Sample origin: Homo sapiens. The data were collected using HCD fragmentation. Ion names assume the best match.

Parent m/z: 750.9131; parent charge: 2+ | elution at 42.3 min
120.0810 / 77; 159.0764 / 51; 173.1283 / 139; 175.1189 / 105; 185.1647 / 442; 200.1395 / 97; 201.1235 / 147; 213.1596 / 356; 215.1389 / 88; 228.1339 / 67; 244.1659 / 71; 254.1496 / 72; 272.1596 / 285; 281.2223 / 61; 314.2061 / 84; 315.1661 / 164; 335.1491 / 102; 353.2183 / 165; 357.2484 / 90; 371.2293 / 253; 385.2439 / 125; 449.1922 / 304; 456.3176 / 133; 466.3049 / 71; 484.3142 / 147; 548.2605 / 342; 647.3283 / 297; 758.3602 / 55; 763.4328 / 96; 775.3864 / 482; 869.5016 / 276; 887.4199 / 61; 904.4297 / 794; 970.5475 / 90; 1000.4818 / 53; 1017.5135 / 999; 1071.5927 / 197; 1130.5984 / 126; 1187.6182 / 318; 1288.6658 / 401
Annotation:
y1 +R	175.1189
y2 +C(cam)	335.1491
y3 +N	449.1922
y4 +V	548.2605
y5 +V	647.3283
y6 +Q	775.3864
y7 +E	904.4297
y8 +L	1017.5135
y9 +I	1130.5984
y10 +G	1187.6182
y11 +T	1288.6658
b2 +VL	213.1596
b3 +T	314.2061
b4 +G	371.2293
b5 +I	484.3142
y6-NH3	758.3602
y8-NH3	1000.4818
b4-H2O	353.2183
b5-H2O	466.3049
a2	185.1647
a5	456.3176
int(TG)	159.0764
int(QV-CO)	200.1395
int(LT)	215.1389
int(QV)	228.1339
int(LTG-H2O)	254.1496
int(LTG)	272.1596
int(LTGI)	385.2439
Leading candidate: VLTGILEQVVNC(cam)R
ID confidence: almost certain
PTMs: carbamidomethylation on C12 | Elemental formula: C64H113N19O20S | Calculated mass: 1499.8130 Da | Error: -0.9 ppm | Bond coverage: 11 of 12 | Protein match: Vacuolar protein sorting-associated protein 35 (VPS35, Q96QK1) | Protein's organism: Homo sapiens | Precursor neutral mass: 1499.812 Da